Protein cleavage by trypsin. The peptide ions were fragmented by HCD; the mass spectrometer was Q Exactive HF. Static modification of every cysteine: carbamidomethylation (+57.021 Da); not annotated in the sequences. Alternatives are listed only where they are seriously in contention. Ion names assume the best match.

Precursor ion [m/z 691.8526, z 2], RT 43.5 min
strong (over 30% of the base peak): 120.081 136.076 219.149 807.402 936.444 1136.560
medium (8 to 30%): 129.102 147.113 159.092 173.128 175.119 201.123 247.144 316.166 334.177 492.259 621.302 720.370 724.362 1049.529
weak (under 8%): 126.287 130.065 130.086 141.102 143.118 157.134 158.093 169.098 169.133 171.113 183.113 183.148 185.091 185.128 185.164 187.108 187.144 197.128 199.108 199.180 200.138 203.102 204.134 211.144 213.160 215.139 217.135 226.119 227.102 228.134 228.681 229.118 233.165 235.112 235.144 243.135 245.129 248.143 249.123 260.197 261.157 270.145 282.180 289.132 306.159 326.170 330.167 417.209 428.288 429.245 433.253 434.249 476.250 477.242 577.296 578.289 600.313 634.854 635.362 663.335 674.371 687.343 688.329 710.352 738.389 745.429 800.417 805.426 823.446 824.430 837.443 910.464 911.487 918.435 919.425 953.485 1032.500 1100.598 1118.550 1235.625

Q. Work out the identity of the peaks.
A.
| m/z | ion |
|---|---|
| 175.119 | y1 |
| 306.159 | y2 |
| 492.259 | y4 |
| 621.302 | y5 |
| 720.370 | y6 |
| 807.402 | y7 |
| 936.444 | y8 |
| 1049.529 | y9 |
| 1136.560 | y10 |
| 1235.625 | y11 |
| 247.144 | b2 |
| 334.177 | b3 |
| 663.335 | b6 |
| 158.093 | y1-NH3 |
| 289.132 | y2-NH3 |
| 918.435 | y8-H2O |
| 919.425 | y8-NH3 |
| 1032.500 | y9-NH3 |
| 1118.550 | y10-H2O |
| 316.166 | b3-H2O |
| 429.245 | b4-H2O |
| 219.149 | a2 |
| 169.098 | internal-VS-H2O |
| 173.128 | internal-SL-CO |
| 183.113 | internal-SL-H2O |
| 187.108 | internal-VS |
| 201.123 | internal-SL |
| 215.139 | internal-LE-CO |
| 229.118 | internal-VE |
| 243.135 | internal-LE |
| 330.167 | internal-SLE |
| 120.081 | F immonium |

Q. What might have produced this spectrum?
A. {"FVSLESVESVMR": "very strong"}

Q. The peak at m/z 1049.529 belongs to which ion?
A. That's y9 at m/z 1049.529, in other words the last 9 residues (LESVESVMR), charge 1+.

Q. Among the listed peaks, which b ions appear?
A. b2, b3 and b6.

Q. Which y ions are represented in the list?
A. y1, y2, y4, y5, y6, y7, y8, y9, y10 and y11.